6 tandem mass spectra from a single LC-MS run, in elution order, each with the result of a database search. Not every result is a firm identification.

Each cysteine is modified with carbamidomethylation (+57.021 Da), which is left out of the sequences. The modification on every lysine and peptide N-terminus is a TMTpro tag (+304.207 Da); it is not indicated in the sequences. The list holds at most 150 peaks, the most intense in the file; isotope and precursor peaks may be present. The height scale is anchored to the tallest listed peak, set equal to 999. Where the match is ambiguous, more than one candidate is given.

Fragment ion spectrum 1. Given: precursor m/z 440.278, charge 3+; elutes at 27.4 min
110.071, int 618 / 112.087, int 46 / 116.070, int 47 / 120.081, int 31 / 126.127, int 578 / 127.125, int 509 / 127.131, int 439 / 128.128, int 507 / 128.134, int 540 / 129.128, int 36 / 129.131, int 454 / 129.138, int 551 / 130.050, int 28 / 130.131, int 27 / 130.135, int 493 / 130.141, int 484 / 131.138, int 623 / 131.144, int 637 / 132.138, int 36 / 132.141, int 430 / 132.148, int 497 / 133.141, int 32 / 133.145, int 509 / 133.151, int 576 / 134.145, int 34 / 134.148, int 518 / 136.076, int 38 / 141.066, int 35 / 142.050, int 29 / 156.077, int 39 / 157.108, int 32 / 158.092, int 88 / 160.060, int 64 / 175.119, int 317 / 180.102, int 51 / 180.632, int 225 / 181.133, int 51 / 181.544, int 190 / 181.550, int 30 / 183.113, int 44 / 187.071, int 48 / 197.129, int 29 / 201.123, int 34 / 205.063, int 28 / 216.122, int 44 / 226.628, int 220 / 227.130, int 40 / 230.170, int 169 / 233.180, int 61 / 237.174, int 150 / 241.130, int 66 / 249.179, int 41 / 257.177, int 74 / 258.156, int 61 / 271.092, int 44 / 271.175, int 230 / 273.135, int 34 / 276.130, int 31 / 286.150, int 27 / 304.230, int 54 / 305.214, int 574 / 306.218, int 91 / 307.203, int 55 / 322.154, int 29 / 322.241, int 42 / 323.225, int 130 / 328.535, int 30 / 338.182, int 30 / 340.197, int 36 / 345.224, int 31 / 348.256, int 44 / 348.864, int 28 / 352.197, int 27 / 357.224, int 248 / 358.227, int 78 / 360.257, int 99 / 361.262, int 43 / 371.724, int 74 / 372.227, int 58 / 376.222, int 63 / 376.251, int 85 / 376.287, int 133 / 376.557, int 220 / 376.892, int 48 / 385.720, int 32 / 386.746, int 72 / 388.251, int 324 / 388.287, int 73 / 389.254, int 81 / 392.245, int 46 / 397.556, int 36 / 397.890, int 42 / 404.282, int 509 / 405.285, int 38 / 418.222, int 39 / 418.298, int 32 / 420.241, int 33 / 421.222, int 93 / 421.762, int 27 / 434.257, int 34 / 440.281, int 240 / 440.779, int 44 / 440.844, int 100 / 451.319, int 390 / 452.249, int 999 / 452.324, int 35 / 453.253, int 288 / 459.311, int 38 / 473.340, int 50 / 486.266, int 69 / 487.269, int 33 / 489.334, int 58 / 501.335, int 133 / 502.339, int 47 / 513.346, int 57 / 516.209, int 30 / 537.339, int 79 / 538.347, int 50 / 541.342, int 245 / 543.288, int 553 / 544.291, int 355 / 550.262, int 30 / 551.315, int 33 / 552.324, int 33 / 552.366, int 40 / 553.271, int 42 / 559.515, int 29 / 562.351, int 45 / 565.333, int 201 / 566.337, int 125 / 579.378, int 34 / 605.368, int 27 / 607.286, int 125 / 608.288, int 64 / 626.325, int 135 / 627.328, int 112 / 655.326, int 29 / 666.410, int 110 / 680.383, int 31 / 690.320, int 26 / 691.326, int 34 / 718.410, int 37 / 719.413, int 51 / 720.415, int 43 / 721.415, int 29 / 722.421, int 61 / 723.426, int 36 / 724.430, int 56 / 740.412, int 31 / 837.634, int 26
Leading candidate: unidentified

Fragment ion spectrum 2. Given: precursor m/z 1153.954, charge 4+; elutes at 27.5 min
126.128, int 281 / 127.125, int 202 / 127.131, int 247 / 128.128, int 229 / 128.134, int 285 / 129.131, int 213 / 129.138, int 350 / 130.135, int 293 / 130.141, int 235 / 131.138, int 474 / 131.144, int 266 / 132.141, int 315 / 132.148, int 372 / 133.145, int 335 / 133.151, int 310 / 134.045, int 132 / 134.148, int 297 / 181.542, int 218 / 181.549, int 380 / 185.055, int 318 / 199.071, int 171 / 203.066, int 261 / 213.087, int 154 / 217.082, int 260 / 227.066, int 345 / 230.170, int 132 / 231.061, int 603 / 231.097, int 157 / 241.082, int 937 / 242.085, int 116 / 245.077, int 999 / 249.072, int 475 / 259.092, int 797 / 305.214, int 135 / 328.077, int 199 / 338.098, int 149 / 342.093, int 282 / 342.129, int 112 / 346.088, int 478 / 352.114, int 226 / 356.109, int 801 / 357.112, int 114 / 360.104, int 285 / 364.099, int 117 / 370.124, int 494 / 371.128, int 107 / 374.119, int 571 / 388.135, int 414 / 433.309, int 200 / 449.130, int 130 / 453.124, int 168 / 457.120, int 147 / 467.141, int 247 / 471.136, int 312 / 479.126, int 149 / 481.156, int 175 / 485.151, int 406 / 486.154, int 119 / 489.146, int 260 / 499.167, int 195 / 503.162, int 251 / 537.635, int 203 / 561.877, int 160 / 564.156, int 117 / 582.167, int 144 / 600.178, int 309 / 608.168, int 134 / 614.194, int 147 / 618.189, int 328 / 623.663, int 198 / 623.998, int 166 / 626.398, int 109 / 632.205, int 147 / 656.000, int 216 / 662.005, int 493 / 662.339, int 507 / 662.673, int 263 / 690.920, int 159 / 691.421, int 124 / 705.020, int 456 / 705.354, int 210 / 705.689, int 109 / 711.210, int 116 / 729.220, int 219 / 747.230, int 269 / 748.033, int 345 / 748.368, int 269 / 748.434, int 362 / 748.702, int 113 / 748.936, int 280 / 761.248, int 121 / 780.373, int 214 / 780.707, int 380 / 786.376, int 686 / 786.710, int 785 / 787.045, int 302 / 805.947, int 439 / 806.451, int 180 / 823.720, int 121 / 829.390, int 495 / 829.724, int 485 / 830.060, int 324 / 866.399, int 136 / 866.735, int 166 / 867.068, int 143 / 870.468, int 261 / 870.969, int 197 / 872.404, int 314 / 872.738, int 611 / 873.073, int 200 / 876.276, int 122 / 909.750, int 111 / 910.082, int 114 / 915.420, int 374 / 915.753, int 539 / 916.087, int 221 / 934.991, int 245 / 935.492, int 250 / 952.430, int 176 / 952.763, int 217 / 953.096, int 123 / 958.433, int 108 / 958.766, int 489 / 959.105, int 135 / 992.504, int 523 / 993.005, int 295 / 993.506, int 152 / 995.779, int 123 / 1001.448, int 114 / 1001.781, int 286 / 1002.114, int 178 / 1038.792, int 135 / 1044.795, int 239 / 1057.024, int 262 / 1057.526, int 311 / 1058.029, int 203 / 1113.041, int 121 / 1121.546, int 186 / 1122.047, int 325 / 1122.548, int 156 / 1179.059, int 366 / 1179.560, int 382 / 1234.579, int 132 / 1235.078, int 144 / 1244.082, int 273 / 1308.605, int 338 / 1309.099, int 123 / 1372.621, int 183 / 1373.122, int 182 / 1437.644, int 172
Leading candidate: unassigned

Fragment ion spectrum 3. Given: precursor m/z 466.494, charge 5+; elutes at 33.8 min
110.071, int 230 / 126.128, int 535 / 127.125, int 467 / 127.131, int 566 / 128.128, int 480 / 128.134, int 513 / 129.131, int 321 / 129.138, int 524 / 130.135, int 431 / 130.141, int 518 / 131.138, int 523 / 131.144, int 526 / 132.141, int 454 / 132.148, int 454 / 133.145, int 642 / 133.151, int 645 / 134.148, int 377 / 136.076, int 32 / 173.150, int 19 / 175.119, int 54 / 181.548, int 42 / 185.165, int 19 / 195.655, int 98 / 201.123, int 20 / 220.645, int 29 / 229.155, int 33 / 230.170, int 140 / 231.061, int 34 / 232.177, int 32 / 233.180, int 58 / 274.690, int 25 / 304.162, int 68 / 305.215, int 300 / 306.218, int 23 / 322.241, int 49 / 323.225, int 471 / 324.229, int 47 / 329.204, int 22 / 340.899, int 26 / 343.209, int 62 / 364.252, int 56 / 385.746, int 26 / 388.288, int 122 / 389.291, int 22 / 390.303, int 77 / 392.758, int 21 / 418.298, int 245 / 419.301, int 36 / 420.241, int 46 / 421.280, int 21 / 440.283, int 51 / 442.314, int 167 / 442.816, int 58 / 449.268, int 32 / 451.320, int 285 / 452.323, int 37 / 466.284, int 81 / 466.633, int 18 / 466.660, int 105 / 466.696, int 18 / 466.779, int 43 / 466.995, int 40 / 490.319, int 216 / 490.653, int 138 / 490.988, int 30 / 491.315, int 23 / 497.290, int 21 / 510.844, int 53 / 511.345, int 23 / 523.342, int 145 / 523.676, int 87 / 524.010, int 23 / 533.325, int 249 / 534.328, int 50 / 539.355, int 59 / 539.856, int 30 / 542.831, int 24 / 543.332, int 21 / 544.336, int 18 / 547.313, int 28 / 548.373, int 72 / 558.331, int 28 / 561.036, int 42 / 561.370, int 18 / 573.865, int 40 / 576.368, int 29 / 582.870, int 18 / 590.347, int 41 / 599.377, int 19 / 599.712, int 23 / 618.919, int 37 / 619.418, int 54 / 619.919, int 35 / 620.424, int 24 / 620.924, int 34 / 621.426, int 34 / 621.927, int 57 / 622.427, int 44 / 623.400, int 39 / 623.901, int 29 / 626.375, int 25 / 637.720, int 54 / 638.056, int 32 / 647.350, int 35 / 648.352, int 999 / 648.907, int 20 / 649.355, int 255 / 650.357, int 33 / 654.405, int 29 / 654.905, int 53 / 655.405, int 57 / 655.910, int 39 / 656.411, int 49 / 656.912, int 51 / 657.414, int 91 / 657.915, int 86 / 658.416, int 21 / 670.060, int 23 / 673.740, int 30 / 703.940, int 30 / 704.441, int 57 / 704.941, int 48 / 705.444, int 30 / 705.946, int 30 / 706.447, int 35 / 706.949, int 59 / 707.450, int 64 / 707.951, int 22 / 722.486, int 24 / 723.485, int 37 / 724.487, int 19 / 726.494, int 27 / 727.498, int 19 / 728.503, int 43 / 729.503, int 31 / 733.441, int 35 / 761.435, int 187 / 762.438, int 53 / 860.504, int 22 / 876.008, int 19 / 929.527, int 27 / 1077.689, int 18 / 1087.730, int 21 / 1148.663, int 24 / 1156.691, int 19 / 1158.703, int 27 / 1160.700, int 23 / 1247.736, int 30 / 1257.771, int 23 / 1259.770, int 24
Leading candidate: unidentified

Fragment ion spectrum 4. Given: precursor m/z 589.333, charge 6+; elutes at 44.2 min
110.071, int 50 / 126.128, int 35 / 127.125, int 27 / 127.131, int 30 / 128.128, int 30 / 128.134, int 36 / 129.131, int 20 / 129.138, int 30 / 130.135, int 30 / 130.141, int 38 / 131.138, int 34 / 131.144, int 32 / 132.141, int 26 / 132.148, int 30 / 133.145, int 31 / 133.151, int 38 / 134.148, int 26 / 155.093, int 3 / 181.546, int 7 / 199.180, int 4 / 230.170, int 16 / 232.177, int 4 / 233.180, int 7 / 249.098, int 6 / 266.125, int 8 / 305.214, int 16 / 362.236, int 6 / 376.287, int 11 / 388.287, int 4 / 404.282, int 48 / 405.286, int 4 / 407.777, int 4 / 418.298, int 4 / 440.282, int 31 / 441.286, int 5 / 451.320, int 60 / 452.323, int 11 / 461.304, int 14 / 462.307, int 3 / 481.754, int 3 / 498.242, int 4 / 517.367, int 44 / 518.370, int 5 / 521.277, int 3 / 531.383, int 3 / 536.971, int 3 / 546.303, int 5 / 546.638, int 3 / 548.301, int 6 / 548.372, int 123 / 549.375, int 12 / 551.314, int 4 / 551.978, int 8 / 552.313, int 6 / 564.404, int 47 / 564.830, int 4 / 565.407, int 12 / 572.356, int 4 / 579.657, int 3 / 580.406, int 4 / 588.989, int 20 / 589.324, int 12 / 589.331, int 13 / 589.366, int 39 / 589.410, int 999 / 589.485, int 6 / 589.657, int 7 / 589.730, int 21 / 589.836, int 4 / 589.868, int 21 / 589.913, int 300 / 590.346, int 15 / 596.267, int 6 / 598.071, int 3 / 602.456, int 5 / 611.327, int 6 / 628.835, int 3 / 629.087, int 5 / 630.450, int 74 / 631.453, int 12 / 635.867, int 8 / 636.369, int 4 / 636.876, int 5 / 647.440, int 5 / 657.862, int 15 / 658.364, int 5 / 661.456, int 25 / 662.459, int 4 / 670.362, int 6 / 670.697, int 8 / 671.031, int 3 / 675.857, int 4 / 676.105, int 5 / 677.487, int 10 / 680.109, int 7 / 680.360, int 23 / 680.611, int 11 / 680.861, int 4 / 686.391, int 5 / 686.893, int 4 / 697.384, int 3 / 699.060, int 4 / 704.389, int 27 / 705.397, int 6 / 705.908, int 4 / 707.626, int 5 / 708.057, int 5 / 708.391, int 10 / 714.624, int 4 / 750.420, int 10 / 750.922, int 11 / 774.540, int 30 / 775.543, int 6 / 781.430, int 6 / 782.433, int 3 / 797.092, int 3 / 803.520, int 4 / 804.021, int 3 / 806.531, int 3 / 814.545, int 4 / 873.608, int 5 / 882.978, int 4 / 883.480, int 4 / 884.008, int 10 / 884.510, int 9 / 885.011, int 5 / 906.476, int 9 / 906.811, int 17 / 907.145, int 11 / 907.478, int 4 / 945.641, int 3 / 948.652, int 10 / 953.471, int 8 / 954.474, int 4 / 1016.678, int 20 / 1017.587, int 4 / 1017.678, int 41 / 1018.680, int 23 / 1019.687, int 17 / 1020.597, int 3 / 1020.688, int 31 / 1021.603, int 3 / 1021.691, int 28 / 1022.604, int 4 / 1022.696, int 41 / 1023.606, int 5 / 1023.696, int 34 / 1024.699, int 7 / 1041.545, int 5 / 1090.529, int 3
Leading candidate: unknown

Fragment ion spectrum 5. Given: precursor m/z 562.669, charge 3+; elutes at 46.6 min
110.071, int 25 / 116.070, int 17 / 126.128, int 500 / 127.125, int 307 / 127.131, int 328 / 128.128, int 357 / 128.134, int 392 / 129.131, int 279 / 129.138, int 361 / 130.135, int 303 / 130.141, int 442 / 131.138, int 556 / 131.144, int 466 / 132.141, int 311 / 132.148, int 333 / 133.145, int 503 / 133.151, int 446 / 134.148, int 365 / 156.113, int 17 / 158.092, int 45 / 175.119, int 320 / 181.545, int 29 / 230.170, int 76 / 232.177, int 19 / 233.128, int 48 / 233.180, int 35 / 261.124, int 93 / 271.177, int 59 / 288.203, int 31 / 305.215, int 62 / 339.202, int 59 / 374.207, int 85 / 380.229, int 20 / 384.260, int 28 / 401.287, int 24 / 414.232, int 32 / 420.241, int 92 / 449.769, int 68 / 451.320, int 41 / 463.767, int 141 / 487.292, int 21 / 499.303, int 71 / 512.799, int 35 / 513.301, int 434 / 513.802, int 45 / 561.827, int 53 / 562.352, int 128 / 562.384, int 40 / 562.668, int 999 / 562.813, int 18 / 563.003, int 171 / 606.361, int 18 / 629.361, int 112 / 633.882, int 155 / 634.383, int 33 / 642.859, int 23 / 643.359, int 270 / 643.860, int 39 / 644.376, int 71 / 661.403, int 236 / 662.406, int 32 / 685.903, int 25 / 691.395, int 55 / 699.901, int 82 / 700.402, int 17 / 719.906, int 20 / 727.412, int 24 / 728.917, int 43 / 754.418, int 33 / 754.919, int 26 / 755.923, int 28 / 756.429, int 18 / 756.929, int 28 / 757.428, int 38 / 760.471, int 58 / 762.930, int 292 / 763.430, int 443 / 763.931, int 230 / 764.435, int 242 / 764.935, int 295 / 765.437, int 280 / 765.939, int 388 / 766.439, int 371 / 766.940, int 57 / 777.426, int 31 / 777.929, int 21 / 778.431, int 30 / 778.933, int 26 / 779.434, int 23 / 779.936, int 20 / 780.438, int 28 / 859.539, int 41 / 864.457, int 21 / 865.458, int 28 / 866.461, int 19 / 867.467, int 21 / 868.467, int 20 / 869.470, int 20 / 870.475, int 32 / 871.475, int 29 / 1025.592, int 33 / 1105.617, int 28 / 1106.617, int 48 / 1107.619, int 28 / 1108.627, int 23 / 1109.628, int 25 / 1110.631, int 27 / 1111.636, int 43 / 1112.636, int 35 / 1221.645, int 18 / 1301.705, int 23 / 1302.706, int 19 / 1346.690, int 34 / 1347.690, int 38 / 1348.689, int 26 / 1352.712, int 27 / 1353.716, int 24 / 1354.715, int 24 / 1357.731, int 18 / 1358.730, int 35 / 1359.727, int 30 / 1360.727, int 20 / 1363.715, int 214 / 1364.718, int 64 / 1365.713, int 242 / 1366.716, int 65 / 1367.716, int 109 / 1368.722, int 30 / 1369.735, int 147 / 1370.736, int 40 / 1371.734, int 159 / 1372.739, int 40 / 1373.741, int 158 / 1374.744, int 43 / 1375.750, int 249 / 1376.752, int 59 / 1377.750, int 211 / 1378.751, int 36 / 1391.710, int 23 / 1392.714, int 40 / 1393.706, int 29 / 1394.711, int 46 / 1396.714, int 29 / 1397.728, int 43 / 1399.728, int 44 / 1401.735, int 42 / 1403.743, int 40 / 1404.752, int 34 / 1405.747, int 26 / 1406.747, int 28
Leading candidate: unknown

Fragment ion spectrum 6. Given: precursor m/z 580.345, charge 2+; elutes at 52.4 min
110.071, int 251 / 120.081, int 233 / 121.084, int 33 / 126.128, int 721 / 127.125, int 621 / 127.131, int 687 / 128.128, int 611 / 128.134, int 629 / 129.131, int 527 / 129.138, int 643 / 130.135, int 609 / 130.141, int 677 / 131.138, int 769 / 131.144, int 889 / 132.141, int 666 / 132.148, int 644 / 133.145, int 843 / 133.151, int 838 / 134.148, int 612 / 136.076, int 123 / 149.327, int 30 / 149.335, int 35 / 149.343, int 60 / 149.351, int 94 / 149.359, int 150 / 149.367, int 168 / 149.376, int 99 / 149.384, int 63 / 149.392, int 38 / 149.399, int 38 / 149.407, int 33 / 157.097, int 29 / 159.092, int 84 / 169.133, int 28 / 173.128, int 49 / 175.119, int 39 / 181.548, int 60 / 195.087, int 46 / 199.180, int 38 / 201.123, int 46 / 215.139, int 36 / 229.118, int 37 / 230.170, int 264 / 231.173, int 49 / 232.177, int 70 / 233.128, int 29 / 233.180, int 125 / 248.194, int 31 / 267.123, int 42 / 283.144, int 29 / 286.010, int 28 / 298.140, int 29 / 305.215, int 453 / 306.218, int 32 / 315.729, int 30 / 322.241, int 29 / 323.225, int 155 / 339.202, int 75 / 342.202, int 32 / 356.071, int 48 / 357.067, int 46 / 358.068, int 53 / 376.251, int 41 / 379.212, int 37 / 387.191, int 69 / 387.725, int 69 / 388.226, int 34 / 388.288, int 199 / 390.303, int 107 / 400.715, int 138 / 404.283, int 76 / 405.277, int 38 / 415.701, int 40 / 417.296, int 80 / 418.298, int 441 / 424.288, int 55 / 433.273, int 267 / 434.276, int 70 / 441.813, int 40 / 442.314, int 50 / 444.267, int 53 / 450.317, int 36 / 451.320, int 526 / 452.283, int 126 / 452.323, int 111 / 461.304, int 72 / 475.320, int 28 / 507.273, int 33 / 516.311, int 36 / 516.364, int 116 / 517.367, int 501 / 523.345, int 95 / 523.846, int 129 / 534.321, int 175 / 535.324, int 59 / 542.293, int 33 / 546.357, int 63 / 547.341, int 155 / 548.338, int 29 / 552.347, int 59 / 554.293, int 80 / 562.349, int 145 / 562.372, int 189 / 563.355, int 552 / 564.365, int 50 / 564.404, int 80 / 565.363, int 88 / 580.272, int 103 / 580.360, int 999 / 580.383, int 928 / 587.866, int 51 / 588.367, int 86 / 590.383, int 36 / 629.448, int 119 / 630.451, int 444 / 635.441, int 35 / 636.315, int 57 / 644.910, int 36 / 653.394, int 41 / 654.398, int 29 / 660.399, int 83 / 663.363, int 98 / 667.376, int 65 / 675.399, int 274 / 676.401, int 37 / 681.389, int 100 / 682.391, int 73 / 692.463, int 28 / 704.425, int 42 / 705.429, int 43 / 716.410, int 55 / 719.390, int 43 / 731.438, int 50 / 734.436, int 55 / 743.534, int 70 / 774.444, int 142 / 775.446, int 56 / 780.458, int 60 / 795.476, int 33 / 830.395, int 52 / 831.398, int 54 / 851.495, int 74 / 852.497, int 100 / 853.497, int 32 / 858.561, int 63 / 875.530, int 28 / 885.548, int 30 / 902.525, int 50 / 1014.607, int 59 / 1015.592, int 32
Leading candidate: unassigned

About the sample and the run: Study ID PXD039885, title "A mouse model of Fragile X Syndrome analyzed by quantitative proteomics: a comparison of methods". organism=Mus musculus. Sample conditions: material: cerebellum; tmt mix: wild type and Fmr1 knockout. The peptides result from digestion with trypsin. Spectra were recorded on Orbitrap Eclipse using HCD fragmentation.